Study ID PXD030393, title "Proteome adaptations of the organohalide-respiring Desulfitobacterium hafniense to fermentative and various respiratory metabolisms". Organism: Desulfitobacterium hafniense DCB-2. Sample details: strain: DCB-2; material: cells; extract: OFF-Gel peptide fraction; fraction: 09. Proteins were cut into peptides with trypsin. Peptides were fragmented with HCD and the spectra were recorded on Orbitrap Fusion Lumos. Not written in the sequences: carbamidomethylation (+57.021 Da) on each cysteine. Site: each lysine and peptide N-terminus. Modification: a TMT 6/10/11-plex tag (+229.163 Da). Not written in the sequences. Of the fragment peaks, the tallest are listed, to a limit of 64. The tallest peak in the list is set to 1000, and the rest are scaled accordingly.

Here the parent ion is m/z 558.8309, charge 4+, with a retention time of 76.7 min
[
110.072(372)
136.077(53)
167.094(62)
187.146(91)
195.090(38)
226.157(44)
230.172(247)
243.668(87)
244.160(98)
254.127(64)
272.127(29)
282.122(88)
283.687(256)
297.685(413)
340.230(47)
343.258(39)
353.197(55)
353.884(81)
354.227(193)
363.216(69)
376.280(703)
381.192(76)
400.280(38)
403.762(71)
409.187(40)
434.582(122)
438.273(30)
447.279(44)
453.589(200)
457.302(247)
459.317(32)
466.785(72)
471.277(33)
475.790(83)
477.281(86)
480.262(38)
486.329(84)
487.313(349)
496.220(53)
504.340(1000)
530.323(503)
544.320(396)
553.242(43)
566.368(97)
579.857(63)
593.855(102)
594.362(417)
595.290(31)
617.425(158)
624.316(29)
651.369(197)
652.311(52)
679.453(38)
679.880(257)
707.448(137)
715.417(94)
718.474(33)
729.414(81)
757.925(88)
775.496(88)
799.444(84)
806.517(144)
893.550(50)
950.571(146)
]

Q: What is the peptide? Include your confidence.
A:
#1 LGGHLVSGHVDGVGTIQK: 99%

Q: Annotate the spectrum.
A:
110.072	immonium H
167.094	internal GH-28
195.090	internal GH
230.172	cleaved tag
244.160	y2-17^2
272.127	internal VDG
282.122	internal SGH
297.685	b4^2
343.258	b1
354.227	b5^2
363.216	b9^3
376.280	y1
381.192	internal VSGH
400.280	b2
403.762	b6^2
409.187	internal GHVD
434.582	b11^3
438.273	b7-18^2
447.279	b7^2
453.589	b12^3
457.302	b3
466.785	b8-18^2
475.790	b8^2
486.329	y2-18
487.313	y2-17
504.340	y2
544.320	b9^2
566.368	a4
593.855	b10^2
594.362	b4
617.425	y3
651.369	b11^2
679.453	a5
679.880	b12^2
707.448	b5
718.474	y4
729.414	b13^2
757.925	b14^2
775.496	y5
799.444	b15-18^2
806.517	b6
893.550	b7
950.571	b8

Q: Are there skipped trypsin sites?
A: Missed sites: 0.

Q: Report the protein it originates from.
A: Riboflavin synthase (Dhaf_2809, B8FXB4), residues 93 to 110.